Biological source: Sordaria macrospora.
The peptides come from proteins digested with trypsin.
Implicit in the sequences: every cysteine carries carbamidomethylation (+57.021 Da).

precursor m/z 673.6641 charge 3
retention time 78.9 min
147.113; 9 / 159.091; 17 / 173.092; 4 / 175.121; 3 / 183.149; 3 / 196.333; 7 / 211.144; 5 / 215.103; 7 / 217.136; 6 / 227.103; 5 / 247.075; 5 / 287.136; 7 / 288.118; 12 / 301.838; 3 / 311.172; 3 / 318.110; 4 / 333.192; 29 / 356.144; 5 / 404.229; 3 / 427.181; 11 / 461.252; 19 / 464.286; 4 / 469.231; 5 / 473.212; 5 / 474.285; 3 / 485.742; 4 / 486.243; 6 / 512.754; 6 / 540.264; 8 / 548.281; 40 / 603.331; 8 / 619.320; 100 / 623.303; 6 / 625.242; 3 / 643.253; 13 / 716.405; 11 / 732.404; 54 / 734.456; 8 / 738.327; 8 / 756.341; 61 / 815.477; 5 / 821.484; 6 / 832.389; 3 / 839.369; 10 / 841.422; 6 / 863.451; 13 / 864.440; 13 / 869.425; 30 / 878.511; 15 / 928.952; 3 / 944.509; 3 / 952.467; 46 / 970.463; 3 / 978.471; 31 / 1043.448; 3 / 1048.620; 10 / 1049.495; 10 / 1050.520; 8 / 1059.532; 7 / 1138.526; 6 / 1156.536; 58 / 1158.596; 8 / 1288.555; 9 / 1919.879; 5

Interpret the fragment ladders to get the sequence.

Neutral mass 2017.970 Da (precursor m/z 673.6641, 3+).

y ladder (C-terminus first), start = water + proton (19.018):
y1 147.113: +128.095 = K
y2 333.192: +186.079 = W
y3 404.229: +71.037 = A
y4 461.252: +57.023 = G
y5 548.281: +87.029 = S
y6 619.320: +71.039 = A
y7 732.404: +113.084 = L/I
y8 863.451: +131.047 = M
y9 978.471: +115.020 = D
Interval from the last y ion to the full peptide (MH+): 1040.51 = an open gap

b series | from N-terminus | start H+ (1.007):
b2 211.144: +210.137 = maybe L/I + P; order not shown
b4 469.231: +258.087 = a mass that would fit E + E
b5 540.264: +71.033 = A
b7 756.341: +216.077 = maybe D + T, or E + S; order not shown
b8 869.425: +113.084 = L/I
b ion 1156.536: +287.111 = maybe T + W; order not shown

Given the precursor mass, the b ion at 869.425 and the y ion at 978.471 break bonds that are 172.09 apart: maybe A + T; order not shown

What the steps support is <gap 210.137><gap 258.087>A<gap 216.077>L<gap 172.09>DMLASGAWK; they leave the rest open. I and L are not distinguished.

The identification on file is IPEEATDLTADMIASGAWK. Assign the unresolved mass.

210.137 = IP (calculated 210.137)
258.087 = EE (calculated 258.085)
216.077 = TD (calculated 216.075)
172.09 = TA (calculated 172.085)
Peptide mass: 2017.967 Da (calculated).

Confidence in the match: firm
Assigned peaks: y1 at 147.11, y2 at 333.19, y3 at 404.23, y4 at 461.25, y5 at 548.28, y6 at 619.32, y7 at 732.40, y8 at 863.45, y9 at 978.47, b2 at 211.14, b4 at 469.23, b5 at 540.26, b7 at 756.34, b8 at 869.43, b11 at 1156.54, b6-H2O at 623.30, b7-H2O at 738.33, b9-H2O at 952.47, b11-H2O at 1138.53, a2 at 183.15, AT internal at 173.09, PE internal at 227.10, DM internal at 247.08, ASGA internal at 287.14, ATD internal at 288.12, ADM internal at 318.11, PEE internal at 356.14, PEEA internal at 427.18, PEEATD internal at 643.25, imm(W) at 159.09